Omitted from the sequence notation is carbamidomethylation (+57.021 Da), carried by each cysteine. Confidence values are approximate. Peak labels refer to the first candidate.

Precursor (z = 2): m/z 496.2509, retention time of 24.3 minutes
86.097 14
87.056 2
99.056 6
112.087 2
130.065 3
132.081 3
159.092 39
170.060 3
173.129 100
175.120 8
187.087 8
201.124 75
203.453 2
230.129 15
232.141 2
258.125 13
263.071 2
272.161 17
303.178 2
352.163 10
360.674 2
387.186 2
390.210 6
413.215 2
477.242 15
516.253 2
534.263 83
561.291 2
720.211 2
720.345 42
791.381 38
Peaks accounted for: 175.120 y1 +R; 232.141 y2 +G; 303.178 y3 +A; 390.210 y4 +S; 477.242 y5 +S; 534.263 y6 +G; 720.345 y7 +W; 360.674 y7^2+; 791.381 y8 +A; 201.124 b2 +SL; 272.161 b3 +A; 516.253 y6-H2O; 352.163 y7-NH3^2+; 387.186 y8-H2O^2+; 173.129 a2; 230.129 int. AW-CO; 258.125 int. AW; 86.097 Imm-L/I; 112.087 Imm-R-NH3; 159.092 Imm-W
ID: SLAWGSSAGR 0.99
Modifications: none | Cleavages seen: 8 of 9 | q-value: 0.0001 | Protein: Protein kintoun (DNAAF2, Q9NVR5) | Residues: 474-483 | Protein's organism: Homo sapiens | Observed mass: 990.487 Da | Order not fixed by the main ion series: S1-L2

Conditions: Source species: Homo sapiens. The peptides result from digestion with trypsin. Spectra were acquired by HCD fragmentation; the instrument was Q Exactive HF.